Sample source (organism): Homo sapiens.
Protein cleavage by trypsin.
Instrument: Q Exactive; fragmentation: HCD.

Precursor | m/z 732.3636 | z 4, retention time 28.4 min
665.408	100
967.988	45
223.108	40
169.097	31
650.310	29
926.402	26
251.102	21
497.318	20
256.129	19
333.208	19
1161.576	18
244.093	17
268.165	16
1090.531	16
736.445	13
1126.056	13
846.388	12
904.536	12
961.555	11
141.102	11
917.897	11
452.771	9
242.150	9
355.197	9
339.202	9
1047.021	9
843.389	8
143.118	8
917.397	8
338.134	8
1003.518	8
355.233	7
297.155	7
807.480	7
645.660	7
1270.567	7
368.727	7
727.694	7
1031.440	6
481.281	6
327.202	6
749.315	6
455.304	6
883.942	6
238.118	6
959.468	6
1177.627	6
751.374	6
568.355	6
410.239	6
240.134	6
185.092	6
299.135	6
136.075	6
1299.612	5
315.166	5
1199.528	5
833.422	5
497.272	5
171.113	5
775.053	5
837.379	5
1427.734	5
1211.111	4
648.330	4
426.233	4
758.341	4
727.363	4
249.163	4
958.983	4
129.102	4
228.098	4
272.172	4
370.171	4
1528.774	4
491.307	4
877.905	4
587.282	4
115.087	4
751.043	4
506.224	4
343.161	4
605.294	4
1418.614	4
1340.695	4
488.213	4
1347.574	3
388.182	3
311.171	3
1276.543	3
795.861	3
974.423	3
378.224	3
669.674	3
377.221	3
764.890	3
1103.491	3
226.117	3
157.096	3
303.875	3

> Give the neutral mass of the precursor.
Computed: 2925.425 Da. Method: (m/z − 1.00728) × 4.

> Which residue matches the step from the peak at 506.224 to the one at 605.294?
Here the gap is 99.070, a match for valine (V) with its residue mass of 99.068.

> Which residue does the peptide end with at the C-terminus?
R = arginine.

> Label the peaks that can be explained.
272.172 y2; 497.318 y4; 249.163 y4²⁺; 568.355 y5; 665.408 y6; 333.208 y6²⁺; 736.445 y7; 368.727 y7²⁺; 807.480 y8; 904.536 y9; 452.771 y9²⁺; 961.555 y10; 481.281 y10²⁺; 1177.627 y12; 1340.695 y13; 1427.734 y14; 1528.774 y15; 764.890 y15²⁺; 833.422 y16²⁺; 883.942 y17²⁺; 967.988 y19²⁺; 645.660 y19³⁺; 1047.021 y21²⁺; 1090.531 y22²⁺; 727.363 y22³⁺; 1126.056 y23²⁺; 751.043 y23³⁺; 1161.576 y24²⁺; 1211.111 y25²⁺; 251.102 b2; 338.134 b3; 506.224 b5; 605.294 b6; 958.983 y19-H2O²⁺; 959.468 y19-NH3²⁺; 488.213 b5-H2O; 587.282 b6-H2O; 223.108 a2; 141.102 int PA-CO; 143.118 int AV-CO; 157.096 int SP-CO; 169.097 int PA; 171.113 int AV; 185.092 int SP; 226.117 int GPA; 238.118 int SPA-H2O; 240.134 int APA; 242.150 int AVA; 256.129 int SPA; 268.165 int PAV; 297.155 int GPAA; 311.171 int AAPA; 339.202 int PAVA; 343.161 int SSAP; 355.197 int SPAV; 410.239 int PAVAA; 497.272 int PAVAAS; 136.075 Imm-Y; 727.694 y22³⁺ isotope; 751.374 y23³⁺ isotope

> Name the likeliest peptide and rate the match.
SYSPAVAASSAPATHTSYSEGPAAPAPKPR (very high, 99%)

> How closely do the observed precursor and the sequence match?
A theoretical m/z of 732.3637 puts the error at -0.1 ppm.